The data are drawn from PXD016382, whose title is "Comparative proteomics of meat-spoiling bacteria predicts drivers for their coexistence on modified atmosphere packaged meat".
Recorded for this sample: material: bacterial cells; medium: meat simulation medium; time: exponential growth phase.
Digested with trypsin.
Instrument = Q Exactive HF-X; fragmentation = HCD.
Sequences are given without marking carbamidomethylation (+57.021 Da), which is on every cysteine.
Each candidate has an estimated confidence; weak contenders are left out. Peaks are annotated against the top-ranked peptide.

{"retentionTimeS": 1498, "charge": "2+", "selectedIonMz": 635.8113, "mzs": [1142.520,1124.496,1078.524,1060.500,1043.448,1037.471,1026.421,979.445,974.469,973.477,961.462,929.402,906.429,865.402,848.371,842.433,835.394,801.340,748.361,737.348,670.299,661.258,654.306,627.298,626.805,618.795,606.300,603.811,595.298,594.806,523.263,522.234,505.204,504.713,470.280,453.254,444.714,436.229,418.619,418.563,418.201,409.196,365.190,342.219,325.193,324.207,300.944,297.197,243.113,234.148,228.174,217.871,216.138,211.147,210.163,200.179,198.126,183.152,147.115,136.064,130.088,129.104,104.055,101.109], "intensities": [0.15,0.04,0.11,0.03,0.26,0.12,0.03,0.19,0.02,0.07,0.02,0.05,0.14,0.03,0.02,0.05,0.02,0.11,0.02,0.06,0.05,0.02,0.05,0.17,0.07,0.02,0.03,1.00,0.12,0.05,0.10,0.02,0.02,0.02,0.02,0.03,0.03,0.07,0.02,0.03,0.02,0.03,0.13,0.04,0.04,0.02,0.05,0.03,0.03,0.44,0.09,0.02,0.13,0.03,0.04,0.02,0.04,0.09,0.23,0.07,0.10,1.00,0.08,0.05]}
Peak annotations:
y1: 147.12
y2: 234.15
y3: 365.19
y4: 436.23
y5: 523.26
y6: 670.30
y7: 801.34
y8: 929.40
y9: 1043.45
y9^2+: 522.23
y10: 1142.52
b2: 228.17
b3: 342.22
b4: 470.28
b6: 748.36
b7: 835.39
b7^2+: 418.20
b8: 906.43
b9: 1037.47
b10: 1124.50
y1-18: 129.10
y1-17: 130.09
y2-18: 216.14
y6-64: 606.30
y8-64: 865.40
y9-64: 979.45
y9-17: 1026.42
y10-64: 1078.52
b2-18: 210.16
b2-17: 211.15
b3-18: 324.21
b3-17: 325.19
b4-17: 453.25
b7-18^2+: 409.20
b8-64: 842.43
b8-18^2+: 444.71
b9-64: 973.48
b10-64: 1060.50
a1: 101.11
a2: 200.18
p-64^2+: 603.81
p-18^2+: 626.81
p-17^2+: 627.30
int. NQ: 243.11
imm M: 104.06
ID: KVNQMM[Oxidation]SAMSK
Probability: 55%
Could also be: KVNQM[Oxidation]MSAMSK, probability 45%
Neutral mass: 1269.608 Da